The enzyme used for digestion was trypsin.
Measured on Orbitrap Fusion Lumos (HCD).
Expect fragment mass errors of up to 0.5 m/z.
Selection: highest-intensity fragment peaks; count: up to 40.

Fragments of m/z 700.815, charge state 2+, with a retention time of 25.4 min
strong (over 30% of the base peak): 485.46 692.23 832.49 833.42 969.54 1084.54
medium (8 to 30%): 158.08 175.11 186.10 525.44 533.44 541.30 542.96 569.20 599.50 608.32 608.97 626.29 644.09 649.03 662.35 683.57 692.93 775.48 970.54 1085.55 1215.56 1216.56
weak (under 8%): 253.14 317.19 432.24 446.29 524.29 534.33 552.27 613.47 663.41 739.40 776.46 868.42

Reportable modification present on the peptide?
None.

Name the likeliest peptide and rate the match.
* NAMDHGLESAAER, 0.99

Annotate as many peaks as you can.
175.11: y1 +R
446.29: y4 +AAE
533.44: y5 +S
662.35: y6 +E
775.48: y7 +L
832.49: y8 +G
969.54: y9 +H
485.46: y9 2+
1084.54: y10 +D
542.96: y10 2+
1215.56: y11 +M
644.09: y12 2+ +A
186.10: b2 +NA
317.19: b3 +M
432.24: b4 +D
569.20: b5 +H
626.29: b6 +G
739.40: b7 +L
868.42: b8 +E
599.50: y11-H2O 2+
552.27: b5-NH3
541.30: a5
158.08: a2 or y1-NH3
608.32: y11 2+ or b6-H2O
692.23: precursor-H2O 2+
534.33: y5 isotope
663.41: y6 isotope
776.46: y7 isotope
833.42: y8 isotope
970.54: y9 isotope
1085.55: y10 isotope
1216.56: y11 isotope

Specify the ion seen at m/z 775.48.
The peak at m/z 775.48 comes from y7, that is, the last 7 residues (LESAAER), charge 1+.

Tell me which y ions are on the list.
y1, y4, y5, y6, y7, y8, y9, y10, y11 and y12.

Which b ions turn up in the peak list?
b2, b3, b4, b5, b6, b7 and b8.